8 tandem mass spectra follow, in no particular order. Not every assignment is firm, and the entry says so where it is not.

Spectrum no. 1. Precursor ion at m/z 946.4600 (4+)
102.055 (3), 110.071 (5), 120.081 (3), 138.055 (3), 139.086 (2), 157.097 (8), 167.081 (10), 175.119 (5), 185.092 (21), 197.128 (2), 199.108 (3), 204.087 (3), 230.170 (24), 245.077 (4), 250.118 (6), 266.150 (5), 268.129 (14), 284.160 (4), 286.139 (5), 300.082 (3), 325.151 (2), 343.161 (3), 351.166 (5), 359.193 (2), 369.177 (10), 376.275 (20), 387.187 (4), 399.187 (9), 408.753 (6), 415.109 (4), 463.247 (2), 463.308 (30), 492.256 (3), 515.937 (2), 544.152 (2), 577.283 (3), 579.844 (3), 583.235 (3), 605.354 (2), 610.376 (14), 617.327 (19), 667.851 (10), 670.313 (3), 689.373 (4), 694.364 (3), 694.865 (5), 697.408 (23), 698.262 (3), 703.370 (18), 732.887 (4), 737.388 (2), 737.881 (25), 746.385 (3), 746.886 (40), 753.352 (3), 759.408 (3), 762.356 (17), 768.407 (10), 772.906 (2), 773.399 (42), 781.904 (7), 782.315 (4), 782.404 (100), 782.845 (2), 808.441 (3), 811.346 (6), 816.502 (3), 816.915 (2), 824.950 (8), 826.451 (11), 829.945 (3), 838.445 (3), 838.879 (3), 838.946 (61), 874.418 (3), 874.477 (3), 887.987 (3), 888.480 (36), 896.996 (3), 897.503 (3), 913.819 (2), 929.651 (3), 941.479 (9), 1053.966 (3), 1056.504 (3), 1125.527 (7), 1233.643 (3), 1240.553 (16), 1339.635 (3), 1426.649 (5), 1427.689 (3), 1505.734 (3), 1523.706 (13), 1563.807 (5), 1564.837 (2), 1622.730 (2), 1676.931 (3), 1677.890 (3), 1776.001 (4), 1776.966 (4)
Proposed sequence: [TMT6plex]-NK[TMT6plex]DNTSDTASAIVPSTTPSVDS[Phospho]DDESFSK[TMT6plex]
How sure: near certain, 98%
Precursor error: +2.2 ppm
Backbone bonds with an ion: 16 of 28
Precursor neutral mass: 3781.811 Da
Interpreted peaks:
- b11²⁺, 782.404
- b12²⁺, 838.946
- b11-H2O²⁺, 773.399
- b10²⁺, 746.886
- b13²⁺, 888.480
- y2, 463.308
- b10-H2O²⁺, 737.881
- tag ion, 230.170
- y4, 697.408
- int. PS, 185.092
- y1, 376.275
- b7²⁺, 617.327
- b9²⁺, 703.370
- y12-H3PO4²⁺, 762.356
- y9-H3PO4, 1240.553
- y3, 610.376
- int. PST-H2O, 268.129
- y12-H3PO4, 1523.706
- y5, 826.451
- b8²⁺, 667.851
- int. PS-H2O, 167.081
- y6, 941.479
- int. PSVD, 399.187
- int. PS-CO, 157.097
- y8-H3PO4, 1125.527
- y12²⁺, 811.346
- b3²⁺, 408.753
- b11, 1563.807
- int. PST, 286.139
- int. VPS-H2O, 266.150
- y11-H3PO4, 1426.649
- b9-H2O²⁺ 13C, 694.865
- int. VPS, 284.160
- int. PSTT, 387.187
- int. DE, 245.077
- y5-H2O, 808.441
- b3, 816.502
- b12-H2O²⁺, 829.945
- y7, 1056.504
- b9-H2O²⁺, 694.364
- E immonium, 102.055
- F immonium, 120.081
- b7, 1233.643
- int. TP, 199.108
- y17²⁺, 1053.966
- y10-H3PO4²⁺, 670.313
- int. VP, 197.128

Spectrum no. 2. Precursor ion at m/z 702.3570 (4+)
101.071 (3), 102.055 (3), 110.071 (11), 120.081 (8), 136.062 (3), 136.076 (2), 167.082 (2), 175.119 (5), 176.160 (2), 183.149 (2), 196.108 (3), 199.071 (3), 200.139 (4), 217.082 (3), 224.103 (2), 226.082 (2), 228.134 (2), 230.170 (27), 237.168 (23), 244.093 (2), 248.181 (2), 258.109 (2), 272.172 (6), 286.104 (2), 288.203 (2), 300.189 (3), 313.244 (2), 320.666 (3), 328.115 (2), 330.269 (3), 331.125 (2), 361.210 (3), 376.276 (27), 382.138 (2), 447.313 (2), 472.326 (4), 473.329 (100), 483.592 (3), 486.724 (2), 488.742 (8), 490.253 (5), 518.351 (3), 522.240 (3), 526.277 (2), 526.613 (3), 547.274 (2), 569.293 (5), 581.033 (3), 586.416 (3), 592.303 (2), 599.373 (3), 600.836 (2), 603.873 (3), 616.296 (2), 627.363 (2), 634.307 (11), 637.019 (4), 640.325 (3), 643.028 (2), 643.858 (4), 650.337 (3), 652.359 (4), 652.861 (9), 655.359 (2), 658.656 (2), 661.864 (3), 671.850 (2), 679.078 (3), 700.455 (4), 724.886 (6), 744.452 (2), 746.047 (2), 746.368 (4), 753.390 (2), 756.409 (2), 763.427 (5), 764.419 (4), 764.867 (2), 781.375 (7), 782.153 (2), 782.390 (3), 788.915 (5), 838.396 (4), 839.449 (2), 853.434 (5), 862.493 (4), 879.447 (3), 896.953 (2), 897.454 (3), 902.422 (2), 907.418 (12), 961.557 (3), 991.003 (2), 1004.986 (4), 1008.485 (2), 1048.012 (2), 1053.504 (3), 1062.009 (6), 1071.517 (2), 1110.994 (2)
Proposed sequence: [TMT6plex]-MEGSFGS[Phospho]PSK[TMT6plex]QESSENLPK[TMT6plex]
How sure: very likely, 90%
Other contenders: [TMT6plex]-MEGSFGSPS[Phospho]K[TMT6plex]QESSENLPK[TMT6plex], long shot, 5%
Precursor error: +4.4 ppm
Backbone bonds with an ion: 11 of 18
Precursor neutral mass: 2805.399 Da
Interpreted peaks (first sequence):
- y2, 473.329
- y1, 376.276
- tag ion, 230.170
- y2²⁺, 237.168
- b7-H3PO4, 907.418
- b4, 634.307
- F immonium, 120.081
- b5, 781.375
- b16-H3PO4²⁺, 1062.009
- b10-H3PO4²⁺, 724.886
- b12-H3PO4²⁺, 853.434
- b11-H3PO4²⁺, 788.915
- b2, 490.253
- y4, 700.455
- int. NL-CO, 200.139
- b6, 838.396
- b15-H3PO4²⁺, 1004.986
- E immonium, 102.055
- b13-H3PO4²⁺ 13C, 897.454
- int. ES, 217.082
- b1, 361.210
- y3, 586.416
- Q immonium, 101.071
- int. ES-H2O, 199.071
- b16²⁺, 1110.994
- b13-H3PO4²⁺, 896.953
- b10-H2O²⁺, 764.867
- b12²⁺, 902.422
- b3, 547.274
- int. SEN, 331.125
- b4-H2O, 616.296
- int. EN, 244.093
- int. NL, 228.134
- int. QE, 258.109
- int. EN-H2O, 226.082

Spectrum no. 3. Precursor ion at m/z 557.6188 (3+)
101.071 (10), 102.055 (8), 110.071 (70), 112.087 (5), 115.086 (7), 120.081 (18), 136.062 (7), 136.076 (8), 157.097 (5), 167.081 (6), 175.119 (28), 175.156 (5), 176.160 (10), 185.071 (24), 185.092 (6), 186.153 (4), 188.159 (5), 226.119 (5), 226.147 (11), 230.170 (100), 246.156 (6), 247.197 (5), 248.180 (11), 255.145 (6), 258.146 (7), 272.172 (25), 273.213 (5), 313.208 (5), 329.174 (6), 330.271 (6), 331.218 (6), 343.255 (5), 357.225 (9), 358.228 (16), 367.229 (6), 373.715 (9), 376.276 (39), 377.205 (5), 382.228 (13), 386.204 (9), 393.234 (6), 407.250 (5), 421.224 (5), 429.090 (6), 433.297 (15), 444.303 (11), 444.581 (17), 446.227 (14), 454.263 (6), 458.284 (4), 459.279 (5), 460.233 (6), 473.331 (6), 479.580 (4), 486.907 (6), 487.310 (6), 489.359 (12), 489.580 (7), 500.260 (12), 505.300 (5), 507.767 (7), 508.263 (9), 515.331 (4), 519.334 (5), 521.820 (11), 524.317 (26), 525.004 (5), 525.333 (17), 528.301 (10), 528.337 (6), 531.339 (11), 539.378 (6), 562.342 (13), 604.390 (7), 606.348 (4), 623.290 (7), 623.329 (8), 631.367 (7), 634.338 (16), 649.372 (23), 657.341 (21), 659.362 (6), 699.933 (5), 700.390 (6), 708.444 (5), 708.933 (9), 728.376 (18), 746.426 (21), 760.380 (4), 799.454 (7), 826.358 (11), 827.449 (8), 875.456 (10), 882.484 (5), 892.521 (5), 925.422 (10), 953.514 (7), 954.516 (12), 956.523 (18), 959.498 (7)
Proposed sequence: [TMT6plex]-TGAS[Phospho]EAVPSEGK[TMT6plex]
How sure: near certain, 99%
Precursor error: +1.0 ppm
Backbone bonds with an ion: 8 of 11
Taxon: Rattus norvegicus
Precursor neutral mass: 1669.835 Da
Interpreted peaks:
- tag ion, 230.170
- y1, 376.276
- y4, 649.372
- y5, 746.426
- b5-H3PO4, 657.341
- b6-H3PO4, 728.376
- y2, 433.297
- y3, 562.342
- b6, 826.358
- b4-H3PO4, 528.301
- b7, 925.422
- y5²⁺, 373.715
- b7-H3PO4, 827.449
- E immonium, 102.055
- y4-H2O, 631.367
- b1, 331.218
- b3, 459.279

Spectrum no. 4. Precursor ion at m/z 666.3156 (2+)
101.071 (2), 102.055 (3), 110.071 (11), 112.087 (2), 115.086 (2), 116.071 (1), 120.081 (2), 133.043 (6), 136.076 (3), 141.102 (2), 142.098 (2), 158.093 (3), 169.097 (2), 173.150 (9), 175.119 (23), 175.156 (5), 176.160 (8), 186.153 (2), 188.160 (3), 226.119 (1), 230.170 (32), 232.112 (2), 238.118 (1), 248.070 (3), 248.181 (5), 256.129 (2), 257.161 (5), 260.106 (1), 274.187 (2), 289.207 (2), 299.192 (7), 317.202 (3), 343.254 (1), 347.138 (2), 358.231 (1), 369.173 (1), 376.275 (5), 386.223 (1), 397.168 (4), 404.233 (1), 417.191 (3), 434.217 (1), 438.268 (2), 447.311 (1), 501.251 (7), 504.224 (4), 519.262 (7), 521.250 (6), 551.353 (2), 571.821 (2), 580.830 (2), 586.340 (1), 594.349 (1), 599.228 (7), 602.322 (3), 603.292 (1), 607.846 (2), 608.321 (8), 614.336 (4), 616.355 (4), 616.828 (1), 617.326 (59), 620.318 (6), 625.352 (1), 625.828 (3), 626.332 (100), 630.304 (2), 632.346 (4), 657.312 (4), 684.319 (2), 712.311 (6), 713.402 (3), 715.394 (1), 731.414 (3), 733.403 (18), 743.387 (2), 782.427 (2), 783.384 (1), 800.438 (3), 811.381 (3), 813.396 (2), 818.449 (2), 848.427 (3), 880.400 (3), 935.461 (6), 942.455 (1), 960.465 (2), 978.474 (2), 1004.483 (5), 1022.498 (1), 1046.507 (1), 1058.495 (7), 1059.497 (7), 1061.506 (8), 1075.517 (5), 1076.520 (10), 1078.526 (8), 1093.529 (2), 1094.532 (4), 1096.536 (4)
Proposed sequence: [TMT6plex]-S[Phospho]SDIVSC[Carbamidomethyl]VR
How sure: very likely, 95%
Precursor error: +0.9 ppm
Backbone bonds with an ion: 8 of 8
Taxon: Rattus norvegicus
Precursor neutral mass: 1330.617 Da
Interpreted peaks:
- p-H3PO4²⁺, 617.326
- tag ion, 230.170
- y1, 175.119
- y6, 733.403
- b3-H3PO4, 501.251
- b3, 599.228
- y8, 935.461
- b4, 712.311
- y5, 620.318
- C(cam) immonium, 133.043
- y4, 521.250
- y2-NH3, 257.161
- y4-NH3, 504.224
- b1, 397.168
- p-H2O²⁺, 657.312
- b4-H3PO4, 614.336
- b5-H3PO4, 713.402
- y1-NH3, 158.093
- y3-NH3, 417.191
- y7, 848.427
- b5, 811.381
- b6-H3PO4, 800.438
- b6-H2O, 880.400
- b7-H3PO4, 960.465
- R-NH3 immonium, 112.087
- int. VSC[Carbamidomethyl], 347.138
- y2, 274.187
- a4, 684.319
- b2-H3PO4, 386.223
- y3, 434.217
- y5-NH3, 603.292
- a5, 783.384
- a1, 369.173
- y6-H2O, 715.394

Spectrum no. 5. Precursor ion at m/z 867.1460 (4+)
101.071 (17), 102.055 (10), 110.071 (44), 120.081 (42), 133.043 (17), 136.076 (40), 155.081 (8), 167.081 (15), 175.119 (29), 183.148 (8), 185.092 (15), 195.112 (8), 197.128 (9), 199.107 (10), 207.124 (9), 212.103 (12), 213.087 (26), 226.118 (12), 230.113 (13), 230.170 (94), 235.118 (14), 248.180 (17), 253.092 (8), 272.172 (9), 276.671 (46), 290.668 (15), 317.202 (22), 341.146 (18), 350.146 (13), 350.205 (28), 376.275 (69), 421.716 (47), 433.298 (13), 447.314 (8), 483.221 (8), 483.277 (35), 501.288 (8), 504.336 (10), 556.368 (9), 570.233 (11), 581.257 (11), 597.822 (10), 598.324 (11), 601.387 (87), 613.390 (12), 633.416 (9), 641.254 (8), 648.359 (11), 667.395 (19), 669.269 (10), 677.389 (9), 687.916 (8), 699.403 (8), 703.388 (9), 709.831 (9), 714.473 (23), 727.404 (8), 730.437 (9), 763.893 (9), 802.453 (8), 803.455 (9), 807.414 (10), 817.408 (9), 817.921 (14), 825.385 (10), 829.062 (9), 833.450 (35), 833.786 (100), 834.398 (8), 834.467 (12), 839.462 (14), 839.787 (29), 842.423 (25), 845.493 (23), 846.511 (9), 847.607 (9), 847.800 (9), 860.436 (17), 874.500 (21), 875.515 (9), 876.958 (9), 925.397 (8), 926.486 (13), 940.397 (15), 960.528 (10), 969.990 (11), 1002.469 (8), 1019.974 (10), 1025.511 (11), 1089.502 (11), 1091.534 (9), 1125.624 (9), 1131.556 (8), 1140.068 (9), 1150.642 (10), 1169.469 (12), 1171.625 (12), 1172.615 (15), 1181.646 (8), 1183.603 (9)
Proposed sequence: [TMT6plex]-SPS[Phospho]PFDC[Carbamidomethyl]SPDQGENIEEAANHC[Carbamidomethyl]LPQK[TMT6plex]
How sure: near certain, 98%
Precursor error: +3.7 ppm
Backbone bonds with an ion: 14 of 25
Taxon: Rattus norvegicus
Precursor neutral mass: 3464.555 Da
Interpreted peaks:
- tag ion, 230.170
- y3, 601.387
- y1, 376.275
- H immonium, 110.071
- F immonium, 120.081
- b3-H3PO4, 483.277
- b6-H3PO4, 842.423
- y4, 714.473
- b1, 317.202
- y5, 874.500
- int. PDQ, 341.146
- C(cam) immonium, 133.043
- Q immonium, 101.071
- b6, 940.397
- b8-H2O, 1169.469
- b8-H3PO4, 1089.502
- b3, 581.257
- y16-NH3²⁺, 1025.511
- y15²⁺, 969.990
- E immonium, 102.055
- y2, 504.336
- b5, 825.385
- y17²⁺, 1091.534
- y18²⁺, 1140.068
- y7, 1125.624
- y13²⁺, 876.958
- b7-H3PO4, 1002.469
- y18-NH3²⁺, 1131.556
- int. PDQGEN, 641.254
- b5-H3PO4, 727.404

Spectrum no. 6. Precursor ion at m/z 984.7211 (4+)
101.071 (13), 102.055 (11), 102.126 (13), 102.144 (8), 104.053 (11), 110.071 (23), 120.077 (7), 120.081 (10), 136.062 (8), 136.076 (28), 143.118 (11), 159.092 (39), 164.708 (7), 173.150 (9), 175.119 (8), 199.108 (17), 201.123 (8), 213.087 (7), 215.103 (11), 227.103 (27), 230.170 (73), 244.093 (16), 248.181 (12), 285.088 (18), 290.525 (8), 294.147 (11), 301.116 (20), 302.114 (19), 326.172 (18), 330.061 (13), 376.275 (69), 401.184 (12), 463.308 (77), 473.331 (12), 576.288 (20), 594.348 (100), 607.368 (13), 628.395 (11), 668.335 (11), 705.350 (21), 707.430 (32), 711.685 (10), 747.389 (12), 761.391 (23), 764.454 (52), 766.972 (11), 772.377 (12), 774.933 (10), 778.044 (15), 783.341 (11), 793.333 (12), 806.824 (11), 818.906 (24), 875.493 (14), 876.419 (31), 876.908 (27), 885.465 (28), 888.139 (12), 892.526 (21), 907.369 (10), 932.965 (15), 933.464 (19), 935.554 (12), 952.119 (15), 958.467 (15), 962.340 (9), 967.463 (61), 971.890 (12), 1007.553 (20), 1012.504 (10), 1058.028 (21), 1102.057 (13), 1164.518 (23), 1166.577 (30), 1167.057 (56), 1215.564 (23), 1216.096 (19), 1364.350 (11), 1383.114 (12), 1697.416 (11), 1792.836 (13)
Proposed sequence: [TMT6plex]-SSGDGTEWDK[TMT6plex]DDLS[Phospho]PTAEVWDVDQGLMSK[TMT6plex]
How sure: very likely, 95%
Other contenders: [TMT6plex]-SSGDGTEWDK[TMT6plex]DDLSPT[Phospho]AEVWDVDQGLMSK[TMT6plex], long shot, 5%
Precursor error: +3.2 ppm
Backbone bonds with an ion: 14 of 28
Taxon: Rattus norvegicus
Precursor neutral mass: 3934.855 Da
Interpreted peaks (first sequence):
- y3, 594.348
- y2, 463.308
- tag ion, 230.170
- y1, 376.275
- b14-H3PO4²⁺, 967.463
- y5, 764.454
- W immonium, 159.092
- y4, 707.430
- b12²⁺, 876.419
- b18-H3PO4²⁺, 1166.577
- b11²⁺, 818.906
- b9, 1164.518
- b18²⁺, 1215.564
- b10²⁺, 761.391
- y6, 892.526
- y7, 1007.553
- b4, 576.288
- int. DQG, 301.116
- b19-H3PO4²⁺, 1216.096
- b13²⁺ 13C, 933.464
- int. DQ, 244.093
- b13²⁺, 932.965
- y6-NH3, 875.493
- b17-H3PO4²⁺, 1102.057
- Q immonium, 101.071
- int. VWD, 401.184
- E immonium, 102.055
- int. DV, 215.103
- M immonium, 104.053

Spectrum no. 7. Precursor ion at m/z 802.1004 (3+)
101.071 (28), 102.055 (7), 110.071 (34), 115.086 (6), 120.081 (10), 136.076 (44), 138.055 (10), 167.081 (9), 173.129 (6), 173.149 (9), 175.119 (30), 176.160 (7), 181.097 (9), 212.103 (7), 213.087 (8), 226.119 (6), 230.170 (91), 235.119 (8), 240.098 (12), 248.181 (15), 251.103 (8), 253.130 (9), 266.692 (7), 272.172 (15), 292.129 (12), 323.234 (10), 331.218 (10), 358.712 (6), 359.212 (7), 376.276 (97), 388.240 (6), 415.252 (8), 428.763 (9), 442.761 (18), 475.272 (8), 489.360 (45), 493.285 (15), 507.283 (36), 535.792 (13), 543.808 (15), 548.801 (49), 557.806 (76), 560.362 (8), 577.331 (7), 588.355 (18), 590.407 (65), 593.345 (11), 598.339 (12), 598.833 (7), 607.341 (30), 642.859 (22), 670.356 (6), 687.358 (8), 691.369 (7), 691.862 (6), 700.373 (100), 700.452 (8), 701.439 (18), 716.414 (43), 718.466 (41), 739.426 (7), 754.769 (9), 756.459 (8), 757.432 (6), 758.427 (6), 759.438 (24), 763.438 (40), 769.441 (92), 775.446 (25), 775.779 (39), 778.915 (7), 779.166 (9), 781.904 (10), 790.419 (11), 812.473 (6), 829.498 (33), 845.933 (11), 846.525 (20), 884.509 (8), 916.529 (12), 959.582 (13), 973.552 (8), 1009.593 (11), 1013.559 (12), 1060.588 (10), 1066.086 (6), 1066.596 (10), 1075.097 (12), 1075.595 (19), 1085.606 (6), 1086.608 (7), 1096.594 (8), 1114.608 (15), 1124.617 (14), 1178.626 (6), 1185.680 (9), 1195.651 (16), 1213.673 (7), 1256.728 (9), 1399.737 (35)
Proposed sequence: [TMT6plex]-TGSLQLSGSTSVGTS[Phospho]SLK[TMT6plex]R
How sure: toss-up, 50%
Other contenders: [TMT6plex]-TGSLQLSGSTSVGT[Phospho]SSLK[TMT6plex]R, long shot, 20%; [TMT6plex]-TGSLQLSGSTSVGTSS[Phospho]LK[TMT6plex]R, long shot, 20%; [TMT6plex]-TGSLQLSGSTS[Phospho]VGTSSLK[TMT6plex]R, long shot, 5%
Precursor neutral mass: 2403.279 Da
Interpreted peaks (first sequence):
- p-H3PO4³⁺, 769.441
- tag ion, 230.170
- b5, 716.414
- b6, 829.498
- y1, 175.119
- Q immonium, 101.071
- b4, 588.355
- y7-H3PO4, 959.582
- b7, 916.529
- b1, 331.218
- y3²⁺, 323.234
- b18-H3PO4²⁺, 1066.596
- b9, 1060.588
- b8, 973.552
- b3, 475.272
- a4, 560.362
- y2²⁺, 266.692
- b2, 388.240
- b6-NH3, 812.473

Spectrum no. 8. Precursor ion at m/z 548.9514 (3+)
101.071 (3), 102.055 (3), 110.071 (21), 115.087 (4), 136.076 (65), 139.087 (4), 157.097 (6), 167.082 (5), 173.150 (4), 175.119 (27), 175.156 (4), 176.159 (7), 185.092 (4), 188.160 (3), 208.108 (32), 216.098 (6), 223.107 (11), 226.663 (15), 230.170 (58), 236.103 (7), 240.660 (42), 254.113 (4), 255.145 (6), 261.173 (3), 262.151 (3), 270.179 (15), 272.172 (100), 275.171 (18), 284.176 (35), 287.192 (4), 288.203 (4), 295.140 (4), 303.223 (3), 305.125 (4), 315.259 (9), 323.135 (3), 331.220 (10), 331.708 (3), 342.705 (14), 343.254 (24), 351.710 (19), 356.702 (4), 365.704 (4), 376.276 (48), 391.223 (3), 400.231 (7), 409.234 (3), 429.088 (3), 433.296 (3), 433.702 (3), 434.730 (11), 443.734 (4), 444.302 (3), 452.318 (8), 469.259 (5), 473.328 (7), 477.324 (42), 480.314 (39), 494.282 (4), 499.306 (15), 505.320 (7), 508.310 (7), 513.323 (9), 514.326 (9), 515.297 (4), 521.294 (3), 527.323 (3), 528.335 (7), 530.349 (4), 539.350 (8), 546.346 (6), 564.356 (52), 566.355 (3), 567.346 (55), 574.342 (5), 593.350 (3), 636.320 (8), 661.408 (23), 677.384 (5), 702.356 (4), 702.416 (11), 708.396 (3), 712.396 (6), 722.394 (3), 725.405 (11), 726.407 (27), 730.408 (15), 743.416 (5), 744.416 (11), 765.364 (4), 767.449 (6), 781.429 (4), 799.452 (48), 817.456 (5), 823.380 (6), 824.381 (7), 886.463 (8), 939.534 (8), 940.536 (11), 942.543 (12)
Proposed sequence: [TMT6plex]-LHSYSS[Phospho]PSTK[TMT6plex]
How sure: likely, 70%
Other contenders: [TMT6plex]-LHSYS[Phospho]SPSTK[TMT6plex], long shot, 25%
Precursor neutral mass: 1643.832 Da
Interpreted peaks (first sequence):
- Y immonium, 136.076
- tag ion, 230.170
- b3, 567.346
- y3, 564.356
- y1, 376.276
- y2, 477.324
- b2²⁺, 240.660
- b2, 480.314
- b3²⁺, 284.176
- b1, 343.254
- y4, 661.408
- H immonium, 110.071
- b3-H2O²⁺, 275.171
- b4, 730.408
- a4, 702.416
- a1, 315.259
- a3, 539.350
- a2, 452.318
- b6-H3PO4, 886.463
- y3-H2O, 546.346
- b4-H2O, 712.396
- int. PS-CO, 157.097
- int. PS-H2O, 167.082
- int. PS, 185.092
- b4-H2O²⁺, 356.702
- b6-H3PO4²⁺, 443.734
- b4²⁺, 365.704
- y6-H3PO4²⁺, 409.234

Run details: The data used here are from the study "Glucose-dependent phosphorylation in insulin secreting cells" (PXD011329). The sample is from Rattus norvegicus. The study asks how glucose stimulation changes protein phosphorylation and kinase activity over time in insulin-secreting rat beta-cells. INS-1E cells were exposed to high glucose (16.7 mM) or kept at low glucose (2.5 mM) for 5, 30 and 60 min. Samples were TMT10plex-multiplexed, so each run holds several conditions, and both phospho-enriched and non-enriched fractions were analysed. Enzymatic digestion was performed using trypsin. Measurements were performed with LTQ Orbitrap Elite as the instrument.